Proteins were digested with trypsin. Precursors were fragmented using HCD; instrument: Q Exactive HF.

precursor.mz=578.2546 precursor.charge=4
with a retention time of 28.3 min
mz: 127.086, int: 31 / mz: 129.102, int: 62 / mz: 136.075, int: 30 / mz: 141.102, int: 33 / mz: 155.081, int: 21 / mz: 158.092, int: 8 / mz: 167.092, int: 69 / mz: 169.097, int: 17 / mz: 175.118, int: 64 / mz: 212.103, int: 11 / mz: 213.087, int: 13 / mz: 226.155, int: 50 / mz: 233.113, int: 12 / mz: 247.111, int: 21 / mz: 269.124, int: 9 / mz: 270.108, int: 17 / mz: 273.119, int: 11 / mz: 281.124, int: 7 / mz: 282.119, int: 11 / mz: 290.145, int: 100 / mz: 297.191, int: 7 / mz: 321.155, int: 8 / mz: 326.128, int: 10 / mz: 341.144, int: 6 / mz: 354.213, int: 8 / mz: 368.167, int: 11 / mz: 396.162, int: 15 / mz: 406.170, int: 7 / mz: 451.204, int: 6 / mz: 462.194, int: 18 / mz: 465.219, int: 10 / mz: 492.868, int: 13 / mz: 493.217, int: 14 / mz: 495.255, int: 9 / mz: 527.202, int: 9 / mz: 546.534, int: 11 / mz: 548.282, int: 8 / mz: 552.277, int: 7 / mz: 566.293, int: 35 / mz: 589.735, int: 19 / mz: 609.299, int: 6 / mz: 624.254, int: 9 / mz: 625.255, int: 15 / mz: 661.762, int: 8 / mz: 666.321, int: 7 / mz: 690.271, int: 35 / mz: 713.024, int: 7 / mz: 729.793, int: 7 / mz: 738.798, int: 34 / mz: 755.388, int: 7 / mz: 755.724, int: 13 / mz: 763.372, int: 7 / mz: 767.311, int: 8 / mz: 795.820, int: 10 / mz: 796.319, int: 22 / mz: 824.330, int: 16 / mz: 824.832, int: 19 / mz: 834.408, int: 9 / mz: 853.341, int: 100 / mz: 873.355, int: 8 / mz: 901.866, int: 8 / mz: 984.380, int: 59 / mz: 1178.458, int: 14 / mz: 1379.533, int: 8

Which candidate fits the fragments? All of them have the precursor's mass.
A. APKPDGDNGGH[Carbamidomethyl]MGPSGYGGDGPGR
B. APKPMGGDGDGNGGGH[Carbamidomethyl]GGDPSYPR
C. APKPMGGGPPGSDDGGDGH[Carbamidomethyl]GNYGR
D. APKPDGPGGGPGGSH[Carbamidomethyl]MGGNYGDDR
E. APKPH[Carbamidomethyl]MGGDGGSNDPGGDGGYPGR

Final answer: D, APKPDGPGGGPGGSH[Carbamidomethyl]MGGNYGDDR. The matched b and y ions number 4 for A, 3 for B, 3 for C, 21 for D and 4 for E.

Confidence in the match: very likely
Fragment assignments:
int(GP-CO) 127.086
imm Y 136.075
a2 141.102
int(GP) 155.081
y1-NH3 158.092
b2 169.097
y1 175.118
int(GPG) 212.103
int(PD) 213.087
int(PK) 226.155
int(GPGG) 269.124
int(PDG) 270.108
y2-NH3 273.119
int(SH[Carbamidomethyl]) 282.119
y2 290.145
b3 297.191
int(H[Carbamidomethyl]M) 326.128
int(GGSH[Carbamidomethyl]) 396.162
y4 462.194
y14+++ 492.868
int(PGGSH[Carbamidomethyl]) 493.217
int(PKPDG) 495.255
b6-H2O 548.282
b6 566.293
y10++ 589.735
int(PGGSH[Carbamidomethyl]M) 624.254
y5 625.255
y12++ 661.762
y13++ 690.271
y14-H2O++ 729.793
y14++ 738.798
y15++ 767.311
y16++ 795.820
y7 796.319
y17++ 824.330
y17++ isotope 824.832
b10 834.408
y8 853.341
y9 984.380
y10 1178.458
y13 1379.533